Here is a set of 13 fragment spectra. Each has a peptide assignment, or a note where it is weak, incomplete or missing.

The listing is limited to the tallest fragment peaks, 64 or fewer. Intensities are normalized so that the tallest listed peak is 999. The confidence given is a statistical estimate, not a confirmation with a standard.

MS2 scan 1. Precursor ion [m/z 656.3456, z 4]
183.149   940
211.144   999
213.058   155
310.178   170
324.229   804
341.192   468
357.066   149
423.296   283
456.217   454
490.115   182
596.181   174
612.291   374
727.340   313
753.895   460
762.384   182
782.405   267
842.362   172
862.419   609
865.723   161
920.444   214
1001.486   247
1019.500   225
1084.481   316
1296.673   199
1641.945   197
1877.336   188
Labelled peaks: none
Ranking: none found

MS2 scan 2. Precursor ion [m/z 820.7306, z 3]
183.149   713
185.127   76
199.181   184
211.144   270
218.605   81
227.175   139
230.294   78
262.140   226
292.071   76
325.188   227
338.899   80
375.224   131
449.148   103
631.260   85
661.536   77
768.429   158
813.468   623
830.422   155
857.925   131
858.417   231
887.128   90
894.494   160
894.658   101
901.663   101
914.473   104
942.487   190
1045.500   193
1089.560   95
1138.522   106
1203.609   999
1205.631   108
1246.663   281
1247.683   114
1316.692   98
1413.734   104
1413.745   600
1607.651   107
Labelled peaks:
262.140,y(2)+ +DK
375.224,y(3)+ +I
813.468,y(7)+
1246.663,y(11)+
857.925,y(15)++
914.473,y(16)++ +I
1045.500,y(18)++ +DM[Oxidation]
1138.522,y(19)++ +W
185.127,b(2)+ +AI
449.148,int. WDM[Oxidation]
Ranking:
1) AIWDM[Oxidation]IN[Deamidated]DTHSFAQPLLDIDK | likely

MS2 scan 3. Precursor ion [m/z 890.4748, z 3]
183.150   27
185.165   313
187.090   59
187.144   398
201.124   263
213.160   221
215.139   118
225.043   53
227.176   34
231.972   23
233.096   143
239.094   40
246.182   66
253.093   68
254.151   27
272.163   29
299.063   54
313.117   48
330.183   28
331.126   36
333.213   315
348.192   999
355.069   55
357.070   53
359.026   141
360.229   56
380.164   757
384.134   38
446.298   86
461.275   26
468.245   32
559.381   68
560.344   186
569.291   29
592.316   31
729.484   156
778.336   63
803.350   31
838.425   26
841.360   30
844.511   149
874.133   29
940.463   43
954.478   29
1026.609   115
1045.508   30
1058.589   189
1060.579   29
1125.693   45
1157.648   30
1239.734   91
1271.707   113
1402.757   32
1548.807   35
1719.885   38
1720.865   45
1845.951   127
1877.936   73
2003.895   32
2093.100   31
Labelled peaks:
246.182,y(2)+ +VK
333.213,y(3)+ +S
446.298,y(4)+ +L
201.124,b(2)+ +SI
215.139,y(4)-NH3++
Ranking:
1) SIDGPKGEDHLPLAPVHTLTSGLSVK picked at isotope +1 | long shot

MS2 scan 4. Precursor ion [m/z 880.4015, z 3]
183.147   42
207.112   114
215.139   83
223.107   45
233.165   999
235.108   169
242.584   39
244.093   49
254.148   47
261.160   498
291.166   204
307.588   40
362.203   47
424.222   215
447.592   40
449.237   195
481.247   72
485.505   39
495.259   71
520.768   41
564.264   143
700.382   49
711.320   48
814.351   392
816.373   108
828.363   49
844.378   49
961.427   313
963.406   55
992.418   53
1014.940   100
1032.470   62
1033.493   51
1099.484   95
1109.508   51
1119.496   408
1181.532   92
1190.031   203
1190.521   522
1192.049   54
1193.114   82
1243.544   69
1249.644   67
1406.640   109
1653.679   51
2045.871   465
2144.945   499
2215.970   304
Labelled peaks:
291.166,y(3)+ +SGK
362.203,y(4)+ +A
449.237,y(5)+ +S
564.264,y(6)+ +D
814.351,y(8)+ +SY
961.427,y(9)+ +F
1032.470,y(10)+ +A
1119.496,y(11)+ +S
1406.640,y(14)+ +STV
844.378,y(17)++ +GSH
2045.871,y(20)+ +NEN[Deamidated]
2144.945,y(21)+ +V
2215.970,y(22)+ +A
1190.031,y(23)++ +Y
261.160,b(2)+ +FI
424.222,b(3)+ +Y
495.259,b(4)+ +A
711.320,b(13)++
1099.484,y(22)-H2O++
233.165,a(2)+
207.112,int. YA-CO
235.108,int. YA
244.093,int. NE
Ranking:
1) FIYAVNEN[Deamidated]GSHSTVSAFSYDSASGK | likely
2) FIYAVN[Deamidated]ENGSHSTVSAFSYDSASGK | long shot
Source protein: 6-phosphogluconolactonase (SAMN05444388_105195, A0A1M5P155)

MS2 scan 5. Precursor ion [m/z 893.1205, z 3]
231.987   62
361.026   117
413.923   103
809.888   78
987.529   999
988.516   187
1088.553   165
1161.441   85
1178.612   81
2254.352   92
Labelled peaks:
987.529,y(9)+
1088.553,y(10)+ +T
Ranking:
1) DFPPAAIYQN[Deamidated]GTITVTPPYEGAVVR | toss-up

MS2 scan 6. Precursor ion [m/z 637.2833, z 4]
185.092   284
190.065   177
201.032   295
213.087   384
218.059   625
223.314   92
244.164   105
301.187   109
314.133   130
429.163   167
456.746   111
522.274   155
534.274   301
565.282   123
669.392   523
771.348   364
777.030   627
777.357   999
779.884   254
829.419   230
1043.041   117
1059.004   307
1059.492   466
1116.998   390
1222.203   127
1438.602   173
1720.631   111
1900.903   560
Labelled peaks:
244.164,y(2)+ +PK
301.187,y(3)+ +G
669.392,y(7)+
829.419,y(8)+ +C[Carbamidomethyl]
565.282,y(10)++ +D[Carbamidomethyl]K
779.884,y(14)++
1900.903,y(18)+
1059.004,y(20)++ +TD
777.030,y(22)+++ +PD
218.059,b(2)+ +GC[Carbamidomethyl]
190.065,a(2)+
185.092,int. PD-CO
213.087,int. PD
314.133,int. PDT
429.163,int. PDTD
Ranking:
1) GC[Carbamidomethyl]PDTDGDGIADKDD[Carbamidomethyl]KC[Carbamidomethyl]PTVAGPK | long shot
2) GC[Carbamidomethyl]PDTDGDGIADKD[Carbamidomethyl]DKC[Carbamidomethyl]PTVAGPK | long shot
3) GC[Carbamidomethyl]PDTDGDGIAD[Carbamidomethyl]KDDKC[Carbamidomethyl]PTVAGPK | long shot
4) GC[Carbamidomethyl]PDTDGDGIADKDDK[Carbamidomethyl]C[Carbamidomethyl]PTVAGPK | long shot

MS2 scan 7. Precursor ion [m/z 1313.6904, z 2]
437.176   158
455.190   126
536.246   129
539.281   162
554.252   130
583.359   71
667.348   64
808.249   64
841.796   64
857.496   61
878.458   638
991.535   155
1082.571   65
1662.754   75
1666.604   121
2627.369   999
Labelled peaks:
539.281,y(5)+
878.458,y(8)+ +PLE
991.535,y(9)+ +L
455.190,b(5)+
554.252,b(6)+ +V
667.348,b(7)+ +L
437.176,b(5)-H2O+
536.246,b(6)-H2O+
Ranking:
1) ANGQ[Ammonia-loss]TVLAEGEKINQVLPLEGFSTK | long shot
2) AN[Ammonia-loss]GQTVLAEGEKINQVLPLEGFSTK | long shot

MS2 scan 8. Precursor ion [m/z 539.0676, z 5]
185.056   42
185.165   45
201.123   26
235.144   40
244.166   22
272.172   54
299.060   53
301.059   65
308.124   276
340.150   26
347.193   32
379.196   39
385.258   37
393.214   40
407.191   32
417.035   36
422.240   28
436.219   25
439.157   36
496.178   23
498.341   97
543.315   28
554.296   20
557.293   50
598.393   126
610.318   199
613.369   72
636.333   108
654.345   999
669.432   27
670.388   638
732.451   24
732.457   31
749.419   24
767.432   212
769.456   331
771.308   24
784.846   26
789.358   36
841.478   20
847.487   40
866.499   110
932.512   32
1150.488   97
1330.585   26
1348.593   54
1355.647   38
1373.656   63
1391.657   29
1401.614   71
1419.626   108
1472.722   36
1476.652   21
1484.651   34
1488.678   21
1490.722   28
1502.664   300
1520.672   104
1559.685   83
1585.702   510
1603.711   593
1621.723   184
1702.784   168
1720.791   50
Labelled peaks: none
Ranking: not identified

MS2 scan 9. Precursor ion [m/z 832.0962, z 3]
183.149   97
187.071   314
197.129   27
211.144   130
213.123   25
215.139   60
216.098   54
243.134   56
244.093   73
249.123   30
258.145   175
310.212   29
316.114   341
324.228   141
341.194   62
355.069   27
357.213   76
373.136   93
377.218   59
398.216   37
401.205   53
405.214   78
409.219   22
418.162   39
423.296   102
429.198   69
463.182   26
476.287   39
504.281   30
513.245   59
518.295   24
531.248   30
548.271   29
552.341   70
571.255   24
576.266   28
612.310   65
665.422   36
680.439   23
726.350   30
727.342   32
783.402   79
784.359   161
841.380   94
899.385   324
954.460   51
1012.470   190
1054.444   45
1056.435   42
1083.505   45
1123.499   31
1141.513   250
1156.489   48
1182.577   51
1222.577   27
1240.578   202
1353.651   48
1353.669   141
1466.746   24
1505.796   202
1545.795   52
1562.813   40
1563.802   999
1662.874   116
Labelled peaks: none
Ranking: unassigned

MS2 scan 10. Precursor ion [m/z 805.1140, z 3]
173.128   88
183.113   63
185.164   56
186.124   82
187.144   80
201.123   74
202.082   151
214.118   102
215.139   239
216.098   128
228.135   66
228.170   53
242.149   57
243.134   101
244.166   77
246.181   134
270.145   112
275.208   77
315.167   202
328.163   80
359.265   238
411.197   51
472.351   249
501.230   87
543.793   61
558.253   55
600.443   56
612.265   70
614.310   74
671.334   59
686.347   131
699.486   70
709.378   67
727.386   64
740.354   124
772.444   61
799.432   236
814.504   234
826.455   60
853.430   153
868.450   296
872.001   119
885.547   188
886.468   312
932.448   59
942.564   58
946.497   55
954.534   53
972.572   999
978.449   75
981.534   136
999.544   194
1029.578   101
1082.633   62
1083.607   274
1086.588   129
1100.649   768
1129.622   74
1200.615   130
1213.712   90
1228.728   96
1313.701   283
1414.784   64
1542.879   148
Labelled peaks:
246.181,y(2)+ +VK
359.265,y(3)+ +L
472.351,y(4)+ +L
699.486,y(6)+ +QV
814.504,y(7)+ +D
885.547,y(8)+ +A
972.572,y(9)+ +S
1100.649,y(10)+ +Q
1213.712,y(11)+ +L
1414.784,y(13)+ +SN
186.124,b(1)+ +[Carbamidomethyl]-K
686.347,b(6)+
799.432,b(7)+ +L
886.468,b(8)+ +S
999.544,b(9)+ +I
1086.588,b(10)+ +S
543.793,b(10)++
1200.615,b(11)+ +N
1313.701,b(12)+ +L
228.170,y(2)-H2O+
1082.633,y(10)-H2O+
1083.607,y(10)-NH3+
868.450,b(8)-H2O+
981.534,b(9)-H2O+
173.128,int. LS-CO
183.113,int. LS-H2O
201.123,int. LS
202.082,int. SN
215.139,int. EL-CO
216.098,int. NT
228.135,int. NL
242.149,int. LQ
243.134,int. EL
315.167,int. ISN
Ranking:
1) [Carbamidomethyl]-KVGNTELSISNLQSADQVLLVK | long shot
2) K[Carbamidomethyl]VGNTELSISNLQSADQVLLVK | long shot
3) KVGNTE[Carbamidomethyl]LSISNLQSADQVLLVK | long shot

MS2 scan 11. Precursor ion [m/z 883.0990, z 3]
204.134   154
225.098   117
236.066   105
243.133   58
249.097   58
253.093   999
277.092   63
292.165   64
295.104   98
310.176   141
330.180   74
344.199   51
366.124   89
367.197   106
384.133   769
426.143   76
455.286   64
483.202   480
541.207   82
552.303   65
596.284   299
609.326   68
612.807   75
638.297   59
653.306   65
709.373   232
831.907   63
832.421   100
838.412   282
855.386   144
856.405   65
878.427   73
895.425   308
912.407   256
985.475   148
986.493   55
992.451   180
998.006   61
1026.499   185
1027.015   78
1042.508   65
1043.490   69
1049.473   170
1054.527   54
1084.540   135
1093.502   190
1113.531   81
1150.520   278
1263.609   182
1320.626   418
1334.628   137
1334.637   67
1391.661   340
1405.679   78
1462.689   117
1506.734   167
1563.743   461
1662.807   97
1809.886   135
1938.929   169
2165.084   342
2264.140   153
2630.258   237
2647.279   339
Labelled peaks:
310.176,y(2)+ +YK
552.303,y(4)+ +EL
855.386,y(6)+ +MD[Carbamidomethyl]
912.407,y(7)+ +G
1049.473,y(8)+ +H
1150.520,y(9)+ +T
1263.609,y(10)+ +I
1320.626,y(11)+ +G
1391.661,y(12)+ +A
1462.689,y(13)+ +A
1563.743,y(14)+ +T
1662.807,y(15)+ +V
831.907,y(15)++
1809.886,y(16)+ +F
1938.929,y(17)+ +E
1026.499,y(18)++ +L
2165.084,y(19)+ +L
2264.140,y(20)+ +V
253.093,b(2)+ +DH
384.133,b(3)+ +M
483.202,b(4)+ +V
596.284,b(5)+ +L
709.373,b(6)+ +L
838.412,b(7)+ +E
985.475,b(8)+ +F
1084.540,b(9)+ +V
292.165,y(2)-H2O+
366.124,b(3)-H2O+
225.098,a(2)+
2647.279,precursor+
243.133,int. LE
344.199,int. MVL
455.286,int. VLLE
Ranking:
1) DHMVLLEFVTAAGITHGMD[Carbamidomethyl]ELYK | long shot
2) DHMVLLEFVTAAGITHGMDE[Carbamidomethyl]LYK | long shot
3) DHMVLLEFVTAAGITHGM[Carbamidomethyl]DELYK | long shot

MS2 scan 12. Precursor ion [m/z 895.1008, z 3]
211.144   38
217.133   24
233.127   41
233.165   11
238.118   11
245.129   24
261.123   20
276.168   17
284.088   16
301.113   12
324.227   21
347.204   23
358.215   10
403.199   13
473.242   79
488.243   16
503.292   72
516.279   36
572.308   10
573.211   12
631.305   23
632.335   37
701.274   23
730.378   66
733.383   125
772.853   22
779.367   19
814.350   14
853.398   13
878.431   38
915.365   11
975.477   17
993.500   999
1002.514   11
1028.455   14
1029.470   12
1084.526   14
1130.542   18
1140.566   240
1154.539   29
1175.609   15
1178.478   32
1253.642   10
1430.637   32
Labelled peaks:
276.168,y(2)+ +TR
347.204,y(3)+ +A
503.292,y(5)+ +GV
632.335,y(6)+ +E
733.383,y(7)+ +T
993.500,y(9)+ +PY
1140.566,y(10)+ +F
1253.642,y(11)+ +L
1084.526,y(20)++
403.199,b(4)+
516.279,b(5)+ +L
631.305,b(6)+ +D
730.378,b(7)+ +V
1130.542,b(11)+
1430.637,b(14)+ +GDQ
878.431,y(8)-H2O+
975.477,y(9)-H2O+
488.243,y(9)-H2O++
238.118,b(3)-H2O+
217.133,int. PF-CO
233.127,int. PY-CO
245.129,int. PF
261.123,int. PY
301.113,int. GDQ
358.215,int. PFL
473.242,int. PFLD
572.308,int. PFLDV
Ranking:
1) ASPFLDVN[Deamidated]GVEGDQLFPYTEGVATR | very likely
Modifications: deamidation on N8; Source protein: Uncharacterized protein (Fjoh_2883, A5FFX1)

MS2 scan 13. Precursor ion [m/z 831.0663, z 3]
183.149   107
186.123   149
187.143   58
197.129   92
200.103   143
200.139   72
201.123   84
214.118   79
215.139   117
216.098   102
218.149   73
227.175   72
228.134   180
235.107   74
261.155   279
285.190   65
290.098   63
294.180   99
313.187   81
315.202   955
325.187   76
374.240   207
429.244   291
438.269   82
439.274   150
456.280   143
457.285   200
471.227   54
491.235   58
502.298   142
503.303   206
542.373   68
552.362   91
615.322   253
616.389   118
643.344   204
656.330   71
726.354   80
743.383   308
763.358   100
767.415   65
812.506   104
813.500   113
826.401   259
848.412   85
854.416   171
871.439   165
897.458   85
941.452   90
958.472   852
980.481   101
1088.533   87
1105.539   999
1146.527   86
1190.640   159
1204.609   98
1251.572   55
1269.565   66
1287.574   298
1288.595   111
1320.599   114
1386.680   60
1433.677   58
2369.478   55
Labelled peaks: none
Ranking: none found

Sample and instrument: Sample origin: Flavobacterium johnsoniae. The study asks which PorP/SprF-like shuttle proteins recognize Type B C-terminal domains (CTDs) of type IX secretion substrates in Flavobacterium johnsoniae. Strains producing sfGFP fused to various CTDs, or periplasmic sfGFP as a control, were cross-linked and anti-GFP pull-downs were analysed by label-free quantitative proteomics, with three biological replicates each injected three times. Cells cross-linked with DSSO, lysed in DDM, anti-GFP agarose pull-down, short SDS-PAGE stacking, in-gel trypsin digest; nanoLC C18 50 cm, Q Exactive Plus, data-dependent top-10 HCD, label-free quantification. The peptides result from digestion with trypsin. The measurements were made on Q Exactive Plus. Note that fragments of known charge are reported as if singly charged.